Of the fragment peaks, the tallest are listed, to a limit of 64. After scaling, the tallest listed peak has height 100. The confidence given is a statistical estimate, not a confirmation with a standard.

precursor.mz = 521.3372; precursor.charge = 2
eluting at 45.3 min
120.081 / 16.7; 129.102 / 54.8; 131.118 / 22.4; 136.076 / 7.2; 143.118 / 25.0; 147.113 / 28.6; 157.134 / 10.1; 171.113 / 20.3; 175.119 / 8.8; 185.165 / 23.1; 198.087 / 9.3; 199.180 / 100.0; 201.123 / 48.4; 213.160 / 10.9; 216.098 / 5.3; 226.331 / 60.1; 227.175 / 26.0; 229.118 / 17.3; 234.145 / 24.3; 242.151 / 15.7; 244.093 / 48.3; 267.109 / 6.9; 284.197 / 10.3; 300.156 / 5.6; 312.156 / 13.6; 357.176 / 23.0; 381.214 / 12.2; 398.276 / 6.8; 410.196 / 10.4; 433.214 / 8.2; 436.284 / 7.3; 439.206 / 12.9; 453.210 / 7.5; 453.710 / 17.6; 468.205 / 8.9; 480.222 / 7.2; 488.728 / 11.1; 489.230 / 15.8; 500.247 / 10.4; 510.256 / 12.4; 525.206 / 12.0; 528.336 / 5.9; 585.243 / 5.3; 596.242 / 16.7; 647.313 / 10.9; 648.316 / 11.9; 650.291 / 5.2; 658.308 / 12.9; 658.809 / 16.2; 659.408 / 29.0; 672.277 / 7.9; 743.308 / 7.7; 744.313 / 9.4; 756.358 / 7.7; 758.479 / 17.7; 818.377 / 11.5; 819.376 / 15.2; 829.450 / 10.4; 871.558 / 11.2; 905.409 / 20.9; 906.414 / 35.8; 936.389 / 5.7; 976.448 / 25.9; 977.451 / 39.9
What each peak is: y1-H2O at 129.102 | y6 at 659.408 | y1 at 147.113 | a2 at 143.118 | b2 at 171.113 | y7 at 758.479 | y8 at 871.558 | b3 at 284.197 | y8²⁺ at 436.284
Best candidate: GILVGIKVDK
Match probability: 90%
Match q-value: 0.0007 | Organism: Rattus norvegicus | Neutral mass: 1040.660 Da
Likely also present: ILQDIASGNHEFSK (3+), giving b2 at 227.175 | y2 at 234.145 | y3 at 381.214 | y4 at 510.256 | y5 at 647.313 | y7 at 818.377 | y8 at 905.409 | y9 at 976.448

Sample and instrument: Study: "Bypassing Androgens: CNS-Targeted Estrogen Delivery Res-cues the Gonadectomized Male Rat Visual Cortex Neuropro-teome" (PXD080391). The sample was sourced from Rattus norvegicus. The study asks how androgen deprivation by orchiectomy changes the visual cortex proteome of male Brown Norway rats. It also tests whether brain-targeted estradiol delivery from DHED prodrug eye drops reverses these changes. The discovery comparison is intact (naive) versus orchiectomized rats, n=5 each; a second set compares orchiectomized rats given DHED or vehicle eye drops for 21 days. Conditions of this sample: strain: Brown Norway; material: visual cortex; treatment: orchiectomy. The peptides result from digestion with trypsin. Measured on Orbitrap Exploris 480.